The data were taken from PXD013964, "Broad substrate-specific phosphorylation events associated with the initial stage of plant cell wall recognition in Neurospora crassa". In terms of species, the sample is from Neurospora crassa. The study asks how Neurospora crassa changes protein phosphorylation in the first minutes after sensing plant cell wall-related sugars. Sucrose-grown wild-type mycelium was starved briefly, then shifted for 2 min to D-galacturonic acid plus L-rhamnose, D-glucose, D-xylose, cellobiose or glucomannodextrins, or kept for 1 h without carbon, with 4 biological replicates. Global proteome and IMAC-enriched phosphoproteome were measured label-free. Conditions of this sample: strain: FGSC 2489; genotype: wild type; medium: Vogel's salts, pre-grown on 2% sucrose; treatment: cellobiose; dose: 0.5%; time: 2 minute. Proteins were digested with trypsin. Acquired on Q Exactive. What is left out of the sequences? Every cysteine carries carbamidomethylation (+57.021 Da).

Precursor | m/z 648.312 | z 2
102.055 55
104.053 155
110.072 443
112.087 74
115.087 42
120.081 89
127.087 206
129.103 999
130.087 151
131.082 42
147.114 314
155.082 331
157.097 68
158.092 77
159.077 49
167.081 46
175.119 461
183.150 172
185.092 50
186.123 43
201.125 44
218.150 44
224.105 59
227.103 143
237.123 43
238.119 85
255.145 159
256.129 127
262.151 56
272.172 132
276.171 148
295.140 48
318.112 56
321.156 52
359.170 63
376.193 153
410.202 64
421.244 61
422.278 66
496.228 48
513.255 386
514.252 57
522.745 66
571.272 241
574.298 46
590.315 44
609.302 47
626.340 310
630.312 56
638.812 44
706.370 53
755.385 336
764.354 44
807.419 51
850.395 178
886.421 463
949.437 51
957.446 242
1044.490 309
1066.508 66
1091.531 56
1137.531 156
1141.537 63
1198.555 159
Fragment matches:
ion	m/z
y1	175.119
y2	262.151
y3	376.193
y4	513.255
y5	626.340
y6	755.385
y7	886.421
y8	957.446
y9	1044.490
y9^2	522.745
y10	1141.537
y10^2	571.272
y11	1198.555
b2	155.082
b5	410.202
y1-NH3	158.092
y3-NH3	359.170
y4-NH3	496.228
y5-NH3	609.302
b4-H2O	321.156
a2	127.087
int SA-CO	131.082
int PS-CO	157.097
int SA	159.077
int PS-H2O	167.081
int PS	185.092
int PSA-H2O	238.119
int PSA	256.129
imm E	102.055
imm M	104.053
imm H	110.072
imm R-NH3	112.087
Candidate: PGPSAMEIHNSR 0.99
Elemental formula: C53H86N18O18S; Calculated monoisotopic mass: 1294.6088 Da; Matched intensity: 59%; Bond coverage: 11 of 11; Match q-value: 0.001; Species: Neurospora crassa; Precursor neutral mass: 1294.609 Da